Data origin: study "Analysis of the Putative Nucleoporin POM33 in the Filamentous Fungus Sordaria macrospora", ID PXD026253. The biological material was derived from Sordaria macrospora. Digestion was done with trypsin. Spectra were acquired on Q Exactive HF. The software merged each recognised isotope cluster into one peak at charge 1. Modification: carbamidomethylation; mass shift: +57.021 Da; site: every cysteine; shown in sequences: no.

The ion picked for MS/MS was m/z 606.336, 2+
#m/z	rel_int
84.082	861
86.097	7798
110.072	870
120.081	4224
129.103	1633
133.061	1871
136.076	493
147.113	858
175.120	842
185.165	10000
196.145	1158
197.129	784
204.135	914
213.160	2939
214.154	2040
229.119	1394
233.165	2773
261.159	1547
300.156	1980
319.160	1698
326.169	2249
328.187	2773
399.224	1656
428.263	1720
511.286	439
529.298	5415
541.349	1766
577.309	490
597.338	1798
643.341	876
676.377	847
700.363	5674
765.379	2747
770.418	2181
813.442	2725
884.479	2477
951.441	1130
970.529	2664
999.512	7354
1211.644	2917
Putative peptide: VIDALGNPIDGK (0.99)
Mods: none | Molecular formula: C53H90N14O18 | Calculated mass: 1210.6558 Da | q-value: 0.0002 | Protein: ATP synthase subunit alpha (SMACR_05959, A0A8S8ZW40) | Protein positions: 148-159 | Residues whose order the peaks leave open: V1-I2, P8-I9
Labelled peaks:
84.082,Imm-K-NH3
86.097,Imm-L/I
129.103,y1-H2O
147.113,y1
185.165,a2
204.135,y2
213.160,b2
229.119,internal ID
300.156,internal IDA
319.160,y3
326.169,internal PID
328.187,b3
399.224,b4
511.286,y5-H2O
529.298,y5
643.341,y6
700.363,y7
813.442,y8
884.479,y9
999.512,y10